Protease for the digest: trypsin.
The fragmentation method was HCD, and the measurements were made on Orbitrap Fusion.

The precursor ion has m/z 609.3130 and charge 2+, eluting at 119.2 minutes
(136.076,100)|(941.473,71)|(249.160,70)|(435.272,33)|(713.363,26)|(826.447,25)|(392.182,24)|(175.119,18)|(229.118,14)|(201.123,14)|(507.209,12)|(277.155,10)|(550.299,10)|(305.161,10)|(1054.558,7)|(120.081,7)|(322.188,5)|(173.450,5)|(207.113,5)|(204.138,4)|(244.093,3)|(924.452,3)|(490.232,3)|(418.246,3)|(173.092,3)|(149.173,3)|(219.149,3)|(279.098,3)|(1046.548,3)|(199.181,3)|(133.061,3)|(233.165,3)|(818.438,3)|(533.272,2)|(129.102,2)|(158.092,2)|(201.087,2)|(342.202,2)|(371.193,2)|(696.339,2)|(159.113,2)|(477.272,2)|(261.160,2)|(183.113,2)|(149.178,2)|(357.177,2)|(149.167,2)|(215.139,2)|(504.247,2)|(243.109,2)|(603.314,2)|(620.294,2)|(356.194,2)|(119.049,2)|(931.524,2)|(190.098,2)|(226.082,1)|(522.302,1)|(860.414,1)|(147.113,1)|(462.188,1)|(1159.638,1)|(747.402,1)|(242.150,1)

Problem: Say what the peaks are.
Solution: Imm-F (120.081) | Imm-Y (136.076) | y1-NH3 (158.092) | y1 (175.119) | int. ID-CO (201.123) | int. ID (229.118) | int. IF-CO (233.165) | a2 (249.160) | int. IF (261.160) | b2 (277.155) | int. YD (279.098) | y2-NH3 (305.161) | y2 (322.188) | int. IDI (342.202) | b3 (392.182) | y3-NH3 (418.246) | y3 (435.272) | int. DIYD (507.209) | y4-NH3 (533.272) | y4 (550.299) | y5-NH3 (696.339) | y5 (713.363) | y6 (826.447) | y7-NH3 (924.452) | y7 (941.473) | y8 (1054.558)

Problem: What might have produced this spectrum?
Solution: YIDIYDIFR 99%

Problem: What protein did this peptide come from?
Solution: Anthranilate synthase component 1 (pabB, D5RFM2), residues 11 to 19.

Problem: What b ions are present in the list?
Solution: b2 and b3.

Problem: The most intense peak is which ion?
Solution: At m/z 136.076 the ion is Imm-Y, which denotes the immonium ion of tyrosine.